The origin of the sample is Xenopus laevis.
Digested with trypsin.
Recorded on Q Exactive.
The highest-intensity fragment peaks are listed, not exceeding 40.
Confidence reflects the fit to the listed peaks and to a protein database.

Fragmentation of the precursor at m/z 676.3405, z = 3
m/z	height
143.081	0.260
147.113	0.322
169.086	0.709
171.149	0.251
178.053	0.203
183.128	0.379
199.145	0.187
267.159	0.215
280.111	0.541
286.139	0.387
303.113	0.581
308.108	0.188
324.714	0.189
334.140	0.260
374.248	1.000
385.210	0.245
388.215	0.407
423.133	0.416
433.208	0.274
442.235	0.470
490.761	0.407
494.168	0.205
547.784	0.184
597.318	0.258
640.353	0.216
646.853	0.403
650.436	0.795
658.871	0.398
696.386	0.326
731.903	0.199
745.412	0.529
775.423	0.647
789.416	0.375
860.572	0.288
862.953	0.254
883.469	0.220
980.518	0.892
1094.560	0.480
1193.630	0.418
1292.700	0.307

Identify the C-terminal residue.
Lysine, symbol K.

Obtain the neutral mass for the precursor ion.
Mass (neutral) 2026.000 Da, computed as (m/z − 1.00728) × 3.

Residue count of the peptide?
The peptide is 19 residues long.

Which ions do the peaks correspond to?
980.518 is y9; 303.113 is b3; 280.111 is internal C[Carbamidomethyl]F-CO; 1094.560 is y10; 442.235 is y8^2; 1193.630 is y11; 423.133 is internal C[Carbamidomethyl]FD; 490.761 is y9^2; 646.853 is y12^2; 286.139 is internal DAV; 789.416 is y15^2; 696.386 is y13^2; 147.113 is y1; 1292.700 is y12; 433.208 is internal FDAV; 143.081 is b2; 334.140 is internal FDA; 597.318 is y11^2; 862.953 is y16^2; 171.149 is internal VV-CO; 385.210 is internal DAVV; 883.469 is y8; 494.168 is internal AC[Carbamidomethyl]FD; 731.903 is y14^2; 308.108 is internal C[Carbamidomethyl]F; 199.145 is internal VV; 547.784 is y10^2

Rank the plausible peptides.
{"AAC[Carbamidomethyl]FDAVVVNPHEAQASLK": "secure"}

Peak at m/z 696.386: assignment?
The ion y13^2 accounts for m/z 696.386: the last 13 residues (VVVNPHEAQASLK), charge 2+.

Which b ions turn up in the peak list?
b2 and b3.

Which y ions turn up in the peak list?
y1, y8, y9, y10, y11, y12, y13, y14, y15 and y16.

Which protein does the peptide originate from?
Vitellogenin-A2 (P18709), residues 1382 to 1400.